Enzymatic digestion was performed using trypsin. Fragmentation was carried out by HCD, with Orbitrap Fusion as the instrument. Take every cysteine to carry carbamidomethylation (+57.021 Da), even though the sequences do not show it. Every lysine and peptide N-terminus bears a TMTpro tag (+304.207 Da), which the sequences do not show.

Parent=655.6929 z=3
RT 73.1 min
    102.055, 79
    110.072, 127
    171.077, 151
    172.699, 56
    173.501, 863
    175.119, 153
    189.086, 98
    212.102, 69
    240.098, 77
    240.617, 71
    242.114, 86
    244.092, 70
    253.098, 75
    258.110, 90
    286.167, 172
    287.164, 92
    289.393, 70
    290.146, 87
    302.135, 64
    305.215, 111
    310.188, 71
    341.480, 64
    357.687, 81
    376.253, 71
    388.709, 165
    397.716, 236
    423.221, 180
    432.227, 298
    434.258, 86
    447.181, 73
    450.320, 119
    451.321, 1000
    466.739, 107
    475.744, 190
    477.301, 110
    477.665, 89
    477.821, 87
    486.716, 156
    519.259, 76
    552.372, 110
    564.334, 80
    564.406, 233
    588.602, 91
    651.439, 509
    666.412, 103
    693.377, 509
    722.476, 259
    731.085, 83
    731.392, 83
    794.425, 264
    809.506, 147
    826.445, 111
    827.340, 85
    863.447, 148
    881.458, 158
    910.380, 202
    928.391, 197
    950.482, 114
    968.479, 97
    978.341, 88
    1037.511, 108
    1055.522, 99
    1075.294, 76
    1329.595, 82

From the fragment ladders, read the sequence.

From precursor m/z 655.6929 and charge 3+, the neutral mass comes to 1964.057 Da.

Here is the y series, read from the C-terminus and starting from water plus a proton (19.018):
y1 451.321: +432.303 = K(+304.21)
y2 564.406: +113.085 = L/I
y3 651.439: +87.033 = S
y4 722.476: +71.037 = A
y5 809.506: +87.030 = S
From the final y ion to the whole peptide (MH+): 1155.56 = residues not identified by this step

b series from the N-terminal end, starting value H+ (1.007):
b1 376.253: +375.246 = A with the terminal +304.21
b2 477.301: +101.048 = T
b3 564.334: +87.033 = S
b4 693.377: +129.043 = E
b5 794.425: +101.048 = T
b6 881.458: +87.033 = S
b8 1055.522: +174.064 = a mass that would fit S + S

The complement of y 809.506 lies 101.04 from b 1055.522: T

Result: ATSETS[174.064]TSASLK, incomplete where a mass is shown. Leu and Ile weigh the same, so both are written L.

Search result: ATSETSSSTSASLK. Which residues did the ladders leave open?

The gap of 174.064 is SS, calculated 174.064.
Whole peptide: calculated 1964.056 Da, measured 1964.057.

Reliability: 99%
Assignments: imm. E = 102.06; whole tag = 305.22; b1 = 376.25; y1 = 451.32; b2 = 477.30; b3 = 564.33; y2 = 564.41; y3 = 651.44; b4 = 693.38; y4 = 722.48; b5 = 794.43; y5 = 809.51; b6-H2O = 863.45; b6 = 881.46; b7-H2O = 950.48; b8-H2O = 1037.51; b8 = 1055.52